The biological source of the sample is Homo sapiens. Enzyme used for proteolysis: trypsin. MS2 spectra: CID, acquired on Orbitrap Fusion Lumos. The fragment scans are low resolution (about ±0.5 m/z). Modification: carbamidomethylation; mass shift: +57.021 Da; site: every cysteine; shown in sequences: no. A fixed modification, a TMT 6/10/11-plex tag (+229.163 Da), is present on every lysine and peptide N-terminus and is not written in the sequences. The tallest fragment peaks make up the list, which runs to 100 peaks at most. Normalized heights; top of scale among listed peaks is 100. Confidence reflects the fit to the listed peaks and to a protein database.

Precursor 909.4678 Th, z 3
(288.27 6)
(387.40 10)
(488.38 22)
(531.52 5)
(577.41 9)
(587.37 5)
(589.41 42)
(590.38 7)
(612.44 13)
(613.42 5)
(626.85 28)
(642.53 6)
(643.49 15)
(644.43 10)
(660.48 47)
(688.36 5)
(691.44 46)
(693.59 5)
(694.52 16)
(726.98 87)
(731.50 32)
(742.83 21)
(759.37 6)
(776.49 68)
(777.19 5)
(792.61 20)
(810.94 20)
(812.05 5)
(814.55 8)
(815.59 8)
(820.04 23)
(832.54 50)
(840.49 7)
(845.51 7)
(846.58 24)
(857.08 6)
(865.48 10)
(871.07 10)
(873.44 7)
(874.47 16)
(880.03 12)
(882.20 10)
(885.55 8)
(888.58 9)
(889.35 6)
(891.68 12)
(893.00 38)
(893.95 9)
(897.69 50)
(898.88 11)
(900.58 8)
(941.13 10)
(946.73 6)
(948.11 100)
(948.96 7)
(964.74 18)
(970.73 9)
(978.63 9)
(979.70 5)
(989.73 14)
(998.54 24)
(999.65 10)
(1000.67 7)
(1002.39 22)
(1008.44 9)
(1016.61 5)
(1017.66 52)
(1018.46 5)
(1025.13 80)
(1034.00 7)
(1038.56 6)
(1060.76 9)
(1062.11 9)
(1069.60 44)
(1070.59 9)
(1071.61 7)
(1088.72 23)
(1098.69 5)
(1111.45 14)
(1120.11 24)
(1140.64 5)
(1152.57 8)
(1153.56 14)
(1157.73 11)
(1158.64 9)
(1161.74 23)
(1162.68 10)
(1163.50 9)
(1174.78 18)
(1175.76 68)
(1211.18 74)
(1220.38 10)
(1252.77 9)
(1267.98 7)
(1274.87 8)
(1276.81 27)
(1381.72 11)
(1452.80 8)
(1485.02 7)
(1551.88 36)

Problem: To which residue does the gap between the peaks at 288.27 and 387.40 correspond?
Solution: A difference of 99.13 is observed; it matches valine (V), residue mass 99.07.

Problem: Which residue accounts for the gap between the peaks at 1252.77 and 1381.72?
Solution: The gap equals 128.95 and corresponds to glutamate (E), which has a residue mass of 129.04.

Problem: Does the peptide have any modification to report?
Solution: Affirmative: oxidation on M2.

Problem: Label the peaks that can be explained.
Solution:
- 288.27: y2
- 387.40: y3
- 488.38: y4
- 589.41: y5
- 660.48: y6
- 731.50: y7
- 832.54: y8
- 1017.66: y10
- 1088.72: y11
- 1175.76: y12
- 1274.87: y13
- 694.52: b4
- 1038.56: b7
- 1153.56: b8
- 1252.77: b9
- 1381.72: b10
- 691.44: b10++
- 1452.80: b11
- 726.98: b11++
- 1551.88: b12
- 776.49: b12++
- 820.04: b13++
- 948.11: b16++
- 998.54: b17++
- 1034.00: b18++
- 1069.60: b19++
- 1120.11: b20++
- 1220.38: b22++
- 1276.81: b23++
- 642.53: y6-H2O
- 643.49: y6-NH3
- 814.55: y8-H2O
- 885.55: y9-H2O
- 1157.73: y12-H2O
- 900.58: y18-H2O++
- 964.74: y19-H2O++
- 810.94: b13-H2O++
- 846.58: b14-H2O++
- 989.73: b17-H2O++
- 1025.13: b18-H2O++
- 1060.76: b19-H2O++
- 1161.74: b21-H2O++
- 1211.18: b22-H2O++
- 590.38: y5 M+1
- 1018.46: y10 M+1
- 1158.64: y12-H2O M+1

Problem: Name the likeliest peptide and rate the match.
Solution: GM[Oxidation]FLSQEDVEAVSANATAATTVLR - near certain

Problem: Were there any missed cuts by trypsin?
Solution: The peptide contains none.